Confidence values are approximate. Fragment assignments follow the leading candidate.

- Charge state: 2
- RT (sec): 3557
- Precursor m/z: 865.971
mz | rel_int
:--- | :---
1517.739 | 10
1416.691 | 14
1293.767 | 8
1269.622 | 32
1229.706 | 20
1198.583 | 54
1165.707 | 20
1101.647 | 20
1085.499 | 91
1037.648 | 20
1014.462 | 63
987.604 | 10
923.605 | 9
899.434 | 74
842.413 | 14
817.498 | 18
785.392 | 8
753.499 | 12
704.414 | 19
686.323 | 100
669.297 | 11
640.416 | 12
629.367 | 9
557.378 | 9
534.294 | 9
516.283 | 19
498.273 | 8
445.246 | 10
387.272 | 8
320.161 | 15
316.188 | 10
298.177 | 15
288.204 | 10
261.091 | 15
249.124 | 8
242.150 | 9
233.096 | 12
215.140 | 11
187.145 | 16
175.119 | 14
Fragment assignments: 1165.71 [y_9-CH4SO]; 1101.65 [y_8]; 1037.65 [y_8-CH4SO]; 1229.71 [y_9]; 704.41 [y_5]; 817.50 [y_6]; 261.09 [b_2]; 175.12 [y_1]; 640.42 [y_5-CH4SO]; 233.10 [a_2]; 753.50 [y_6-CH4SO]; 987.60 [y_7]; 288.20 [y_2]; 557.38 [y_4]; 923.61 [y_7-CH4SO]; 1293.77 [y_10-CH4SO]; 387.27 [y_3]
Ranking:
  EMLQQNK(+42.01)IM(+15.99)K(+42.01)VIR 90%
Modifications: acetylation on K7, oxidation on M9 and acetylation on K10
Calculated monoisotopic mass: 1729.9219 Da
Measured neutral mass: 1729.927 Da
Order taken from the database: E1-M2, L3-Q4

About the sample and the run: Sample source (organism): Saccharomyces cerevisiae. Sample conditions: material: cells; medium: medium lacking leucine and uracil. The digestion used trypsin. The peptide ions were fragmented by HCD; the mass spectrometer was Orbitrap Eclipse.